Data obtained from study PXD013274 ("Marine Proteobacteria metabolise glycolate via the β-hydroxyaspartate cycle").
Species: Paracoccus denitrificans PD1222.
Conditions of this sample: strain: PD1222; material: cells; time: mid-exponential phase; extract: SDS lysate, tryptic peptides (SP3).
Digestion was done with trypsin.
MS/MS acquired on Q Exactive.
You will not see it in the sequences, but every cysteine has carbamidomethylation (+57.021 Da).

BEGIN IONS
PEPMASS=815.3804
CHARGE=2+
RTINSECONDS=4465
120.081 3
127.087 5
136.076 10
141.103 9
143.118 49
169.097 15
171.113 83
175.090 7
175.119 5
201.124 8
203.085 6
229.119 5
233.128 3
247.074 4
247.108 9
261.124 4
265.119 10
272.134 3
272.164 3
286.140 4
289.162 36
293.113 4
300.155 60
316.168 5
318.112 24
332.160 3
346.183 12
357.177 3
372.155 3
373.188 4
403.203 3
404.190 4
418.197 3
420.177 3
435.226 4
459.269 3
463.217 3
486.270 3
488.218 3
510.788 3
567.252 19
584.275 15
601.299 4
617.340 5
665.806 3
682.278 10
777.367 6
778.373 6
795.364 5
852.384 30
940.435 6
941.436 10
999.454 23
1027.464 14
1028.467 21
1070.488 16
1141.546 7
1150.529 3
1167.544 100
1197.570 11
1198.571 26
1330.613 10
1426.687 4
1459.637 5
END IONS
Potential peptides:
1) AVEYPAFGIDYDNR: 99%
Chemical formula: C74H104N18O24
Calculated monoisotopic mass: 1628.7471 Da
Precursor error: -0.5 ppm
Share of listed intensity explained: 74%
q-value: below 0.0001
From protein: Luciferase family protein (Pden_0230, A1AYK0)
Residues whose order the peaks leave open: A1-V2
Identified fragments:
1167.544 → y10
171.113 → b2
300.155 → b3
143.118 → a2
289.162 → y2
852.384 → y7
999.454 → y8
567.252 → y4
1070.488 → y9
169.097 → internal PA
584.275 → y10(2+)
682.278 → y5
265.119 → internal EY-CO
1330.613 → y11
136.076 → Imm-Y
141.103 → internal PA-CO
201.124 → internal VE-CO
778.373 → b7
175.119 → y1
795.364 → y6
1459.637 → y12
316.168 → internal PAF
229.119 → internal VE
286.140 → internal GID
435.226 → a4
373.188 → internal PAFG
261.124 → internal YP
293.113 → internal EY
404.190 → y3
665.806 → y11(2+)
120.081 → Imm-F
272.134 → y2-NH3
486.270 → internal PAFGI
332.160 → internal YPA
272.164 → a3
233.128 → internal YP-CO
463.217 → b4
Probably mixed in: AMDIGLSYCSAIGGGR/2 at m/z 814.38, with b2 203.085, b3 318.112, y4 346.183, y5 459.269, b5 488.218, b6 601.299, y7 617.340, y8 777.367, y9 940.435, y10 1027.464, y12 1197.570